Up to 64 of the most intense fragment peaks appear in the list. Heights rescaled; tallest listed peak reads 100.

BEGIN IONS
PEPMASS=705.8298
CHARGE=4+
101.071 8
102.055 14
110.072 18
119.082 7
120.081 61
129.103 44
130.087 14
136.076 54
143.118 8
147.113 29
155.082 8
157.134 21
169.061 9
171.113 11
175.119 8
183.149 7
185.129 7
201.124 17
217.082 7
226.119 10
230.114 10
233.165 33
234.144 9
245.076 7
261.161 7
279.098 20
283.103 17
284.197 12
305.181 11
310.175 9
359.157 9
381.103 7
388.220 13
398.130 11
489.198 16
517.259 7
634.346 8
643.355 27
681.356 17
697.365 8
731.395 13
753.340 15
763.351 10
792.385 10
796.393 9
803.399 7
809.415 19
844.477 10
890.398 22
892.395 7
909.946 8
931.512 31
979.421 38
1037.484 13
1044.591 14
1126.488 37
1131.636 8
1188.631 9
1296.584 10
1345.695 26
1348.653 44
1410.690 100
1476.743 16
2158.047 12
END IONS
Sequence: EGNDETQEVNLDKPITFHDEQFSK
Estimated probability: 90%
Modified residues: none
Intensity explained: 33%
Cleavages seen: 8 of 23
From protein: Nidogen 1a (nid1a, F1RAG3)
Position in protein: 43-66
Order not shown by the fragments: E1-V9, N10-L11, P14-F17, D19-F22
Explained peaks: Q immonium = 101.071 | a1 = 102.055 | H immonium = 110.072 | F immonium = 120.081 | y1-H2O = 129.103 | y1-NH3 = 130.087 | y1 = 147.113 | b2-H2O = 169.061 | y2 = 234.144 | b3-H2O = 283.103 | internal ETQ = 359.157 | b4-H2O = 398.130 | y6 = 753.340 | y13^2+ = 796.393 | y7 = 890.398 | y15^2+ = 909.946 | y11 = 1348.653 | y12 = 1476.743 | y18-NH3 = 2158.047

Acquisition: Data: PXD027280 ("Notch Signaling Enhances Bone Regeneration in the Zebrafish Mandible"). The sample is from Danio rerio. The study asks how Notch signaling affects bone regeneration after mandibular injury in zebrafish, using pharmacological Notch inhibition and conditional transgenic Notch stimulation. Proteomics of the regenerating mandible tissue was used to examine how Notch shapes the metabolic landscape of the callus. The sample: material: regenerating mandible tissue. Cleaved with trypsin. Acquisition instrument: Q Exactive HF. The software merged each recognised isotope cluster into one peak at charge 1.